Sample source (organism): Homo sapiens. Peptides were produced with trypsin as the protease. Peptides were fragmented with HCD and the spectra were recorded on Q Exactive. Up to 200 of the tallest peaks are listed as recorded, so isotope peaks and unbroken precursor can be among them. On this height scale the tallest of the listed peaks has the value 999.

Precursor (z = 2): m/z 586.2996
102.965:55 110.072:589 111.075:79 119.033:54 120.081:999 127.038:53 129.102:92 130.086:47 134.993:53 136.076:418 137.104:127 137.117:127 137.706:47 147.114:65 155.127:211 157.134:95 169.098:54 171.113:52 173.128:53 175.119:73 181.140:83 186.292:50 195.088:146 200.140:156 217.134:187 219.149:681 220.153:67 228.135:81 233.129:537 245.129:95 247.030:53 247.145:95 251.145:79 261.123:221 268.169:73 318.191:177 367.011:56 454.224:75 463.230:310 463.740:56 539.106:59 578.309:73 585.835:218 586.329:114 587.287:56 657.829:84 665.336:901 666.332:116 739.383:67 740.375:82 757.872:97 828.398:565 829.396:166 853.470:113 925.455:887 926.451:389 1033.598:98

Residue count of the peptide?
Number of residues: 9.

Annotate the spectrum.
- 120.081: immonium F
- 665.336: y5
- 925.455: y7
- 219.149: a2
- 828.398: y6
- 233.129: internal PY-CO
- 136.076: immonium Y
- 926.451: y7 iso1
- 463.230: y7++
- 261.123: internal PY
- 829.396: y6 iso1
- 247.145: b2
- 181.140: y1
- 251.145: y2-NH3
- 454.224: y7-H2O++
- 578.309: y4
- 268.169: y2
- 220.153: a2 iso1

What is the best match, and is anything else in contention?
1. FVPYSYFSR[Label:13C(6)] (99%)

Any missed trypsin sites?
Missed cleavages: none.